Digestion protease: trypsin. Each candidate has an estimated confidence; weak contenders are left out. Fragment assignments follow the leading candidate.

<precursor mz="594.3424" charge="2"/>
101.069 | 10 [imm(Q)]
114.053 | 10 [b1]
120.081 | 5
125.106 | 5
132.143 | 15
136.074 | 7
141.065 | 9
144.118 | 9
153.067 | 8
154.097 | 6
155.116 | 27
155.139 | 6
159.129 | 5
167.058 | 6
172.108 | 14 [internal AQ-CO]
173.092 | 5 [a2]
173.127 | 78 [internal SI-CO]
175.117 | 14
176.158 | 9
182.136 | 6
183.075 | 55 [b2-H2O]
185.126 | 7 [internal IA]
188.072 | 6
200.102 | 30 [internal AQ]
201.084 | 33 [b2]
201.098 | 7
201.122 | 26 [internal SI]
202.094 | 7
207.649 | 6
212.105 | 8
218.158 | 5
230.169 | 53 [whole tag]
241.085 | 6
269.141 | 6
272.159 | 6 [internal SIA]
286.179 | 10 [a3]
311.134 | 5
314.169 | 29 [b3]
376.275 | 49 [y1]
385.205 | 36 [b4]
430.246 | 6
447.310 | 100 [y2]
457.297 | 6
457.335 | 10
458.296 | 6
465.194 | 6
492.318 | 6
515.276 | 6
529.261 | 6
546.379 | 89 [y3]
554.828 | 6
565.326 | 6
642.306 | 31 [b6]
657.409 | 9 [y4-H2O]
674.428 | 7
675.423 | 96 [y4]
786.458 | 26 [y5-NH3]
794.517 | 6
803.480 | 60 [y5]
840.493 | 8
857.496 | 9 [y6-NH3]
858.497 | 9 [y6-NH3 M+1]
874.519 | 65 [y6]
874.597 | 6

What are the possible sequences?
1. [Acetyl]-ASIAQEVAK[TMT6plex] [99%]

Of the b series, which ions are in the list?
b1, b2, b3, b4 and b6.

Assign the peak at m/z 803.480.
The peak at m/z 803.480 belongs to y5, i.e. the last 5 residues (QEVAK), charge 1+.

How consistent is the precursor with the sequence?
theoretical_mz=594.3453; error=-4.9 ppm.

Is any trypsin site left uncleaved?
The peptide contains none.